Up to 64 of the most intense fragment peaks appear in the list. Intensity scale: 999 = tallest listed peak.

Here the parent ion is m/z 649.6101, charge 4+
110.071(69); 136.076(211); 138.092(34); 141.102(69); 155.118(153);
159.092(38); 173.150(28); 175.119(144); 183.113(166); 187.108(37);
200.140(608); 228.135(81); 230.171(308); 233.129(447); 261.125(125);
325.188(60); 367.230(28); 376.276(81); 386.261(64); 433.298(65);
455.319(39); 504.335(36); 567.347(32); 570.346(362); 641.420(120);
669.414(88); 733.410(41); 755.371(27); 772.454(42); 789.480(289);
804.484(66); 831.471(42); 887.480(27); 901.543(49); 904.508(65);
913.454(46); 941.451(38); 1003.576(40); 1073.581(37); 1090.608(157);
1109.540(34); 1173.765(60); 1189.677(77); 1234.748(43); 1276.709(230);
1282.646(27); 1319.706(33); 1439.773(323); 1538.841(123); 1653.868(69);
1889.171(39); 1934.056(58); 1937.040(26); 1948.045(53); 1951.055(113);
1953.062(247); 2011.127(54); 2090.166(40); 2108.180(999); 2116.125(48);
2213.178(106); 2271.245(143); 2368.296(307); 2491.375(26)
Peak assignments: 175.12 y1, 789.48 y4, 904.51 y5, 1003.58 y6, 1090.61 y7, 1189.68 y8, 1276.71 y9, 1439.77 y10, 1538.84 y11, 1653.87 y12, 2011.13 y13, 2108.18 y14, 2271.25 y15, 2368.30 y16, 228.14 b2, 325.19 b3, 772.45 y4-NH3, 887.48 y5-NH3, 1073.58 y7-NH3, 2090.17 y14-H2O, 200.14 a2, 187.11 internal-SV, 233.13 internal-PY-CO, 261.13 internal-PY, 455.32 internal-PK[+229.1629], 570.35 internal-PK[+229.1629]D, 669.41 internal-PK[+229.1629]DV, 733.41 internal-YPK[+229.1629]D, 136.08 Imm-Y, 230.17 cleaved tag
Sequence: NLPYPK[+229.1629]DVYSVSVDQK[+229.1629]ER
How sure: 0.99
Modified residues: a TMT 6/10/11-plex tag on K6 and a TMT 6/10/11-plex tag on K16 | Elemental formula: C111[13C]8H189N27[15N]2O35 | Theoretical neutral mass: 2594.4110 Da | Error: +0.1 ppm | Matched intensity: 72% | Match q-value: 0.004 | Species: Homo sapiens | Order taken from the database: N1-L2, Q15-E17

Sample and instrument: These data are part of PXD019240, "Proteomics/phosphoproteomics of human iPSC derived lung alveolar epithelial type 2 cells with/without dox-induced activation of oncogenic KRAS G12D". Sample: Homo sapiens. Sample conditions: strain: iPSC line with NKX2-1 GFP and SFTPC tdTomato reporters; material: iPSC-derived alveolar epithelial type 2 cells; genotype: doxycycline-inducible KRAS G12D in AAVS1; extract: whole proteome; tmt mix: doxycycline vs vehicle. For digestion, trypsin was used. The peptides were measured on Q Exactive HF-X. Charge deconvolution was applied to those fragments whose charge was readable.